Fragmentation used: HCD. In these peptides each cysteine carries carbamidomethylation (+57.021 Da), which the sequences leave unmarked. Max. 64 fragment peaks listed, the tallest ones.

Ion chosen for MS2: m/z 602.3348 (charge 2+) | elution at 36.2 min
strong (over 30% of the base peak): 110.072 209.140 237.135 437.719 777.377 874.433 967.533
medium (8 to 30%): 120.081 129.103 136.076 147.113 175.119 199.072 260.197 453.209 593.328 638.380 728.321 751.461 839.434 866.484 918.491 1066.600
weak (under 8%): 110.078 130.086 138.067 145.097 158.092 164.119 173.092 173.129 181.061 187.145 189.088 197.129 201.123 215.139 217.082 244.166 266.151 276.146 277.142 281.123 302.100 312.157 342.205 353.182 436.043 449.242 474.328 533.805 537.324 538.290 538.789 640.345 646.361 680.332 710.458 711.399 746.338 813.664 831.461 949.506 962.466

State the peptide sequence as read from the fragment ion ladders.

At charge 2+, a precursor m/z of 602.3348 gives a neutral mass of 1202.655 Da.

y ions: C-terminus first, starting mass water plus a proton (19.018):
y1 147.113: +128.095 = K
y2 244.166: +97.053 = P
y4 537.324: +293.158 = a gap that may be H + R (this step gives no order)
y5 638.380: +101.056 = T
y6 751.461: +113.081 = L/I
y7 866.484: +115.023 = D
y8 967.533: +101.049 = T
y9 1066.600: +99.067 = V
Interval from the last y ion to the full peptide (MH+): 137.06 = H

The b ladder begins at 1.007 (a proton) and is read from the N-terminus:
b2 237.135: +236.128 = a gap that may be H + V (this step gives no order)
b4 453.209: +216.074 = a gap that may be D + T, or E + S (this step gives no order)

The steps fix HVTDLT(293.158 Da)PK, where a mass stands for residues that they leave open. Leu and Ile weigh the same, so both are written L.

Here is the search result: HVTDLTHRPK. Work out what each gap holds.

293.158: HR, 293.160 by calculation
Its calculated mass is 1202.652 Da, and the precursor gives 1202.655.

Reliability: 99%
Peak labels:
110.072  Imm-H
129.103  y1-18
130.086  y1-17
147.113  y1
173.129  int(VT-28)
187.145  int(LT-28)
189.088  int(TD-28)
197.129  int(LT-18)
199.072  int(TD-18)
201.123  int(VT)
209.140  a2
215.139  int(LT)
217.082  int(TD)
237.135  b2
244.166  y2
453.209  b4
533.805  y9^2+
537.324  y4
593.328  parent-18^2+
638.380  y5
751.461  y6
866.484  y7
967.533  y8
1066.600  y9